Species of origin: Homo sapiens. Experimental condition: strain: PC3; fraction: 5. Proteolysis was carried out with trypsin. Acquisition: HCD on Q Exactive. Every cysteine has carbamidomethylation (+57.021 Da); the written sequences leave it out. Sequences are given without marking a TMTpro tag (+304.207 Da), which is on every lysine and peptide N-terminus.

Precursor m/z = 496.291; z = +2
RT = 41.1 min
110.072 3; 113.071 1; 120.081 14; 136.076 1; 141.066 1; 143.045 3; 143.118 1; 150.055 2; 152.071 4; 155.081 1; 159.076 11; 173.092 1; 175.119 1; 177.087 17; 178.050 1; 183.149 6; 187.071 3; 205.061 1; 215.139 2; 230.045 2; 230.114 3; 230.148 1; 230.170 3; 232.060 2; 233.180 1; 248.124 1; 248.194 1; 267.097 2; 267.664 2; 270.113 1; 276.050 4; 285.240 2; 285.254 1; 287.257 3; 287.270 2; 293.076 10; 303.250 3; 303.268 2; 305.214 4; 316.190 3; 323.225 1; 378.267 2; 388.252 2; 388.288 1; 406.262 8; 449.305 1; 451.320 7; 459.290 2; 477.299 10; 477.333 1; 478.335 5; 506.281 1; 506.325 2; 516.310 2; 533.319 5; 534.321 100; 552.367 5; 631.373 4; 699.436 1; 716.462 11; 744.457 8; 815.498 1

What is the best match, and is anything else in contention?
#1 TAGPIASA (confidence 0.99)

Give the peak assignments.
GP internal at 155.081 | y2-H2O+ at 159.076 | y2+ at 177.087 | y3-H2O+ at 230.114 | y3+ at 248.124 | tag ion at 305.214 | a1+ at 378.267 | b1+ at 406.262 | a2+ at 449.305 | b2-H2O+ at 459.290 | b2+ at 477.299 | a3+ at 506.325 | b3-H2O+ at 516.310 | b3+ at 534.321 | b4+ at 631.373 | a5+ at 716.462 | b5+ at 744.457 | b6+ at 815.498

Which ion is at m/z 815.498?
The m/z 815.498 peak is b6+, meaning the first 6 residues (TAGPIA), charge 1+.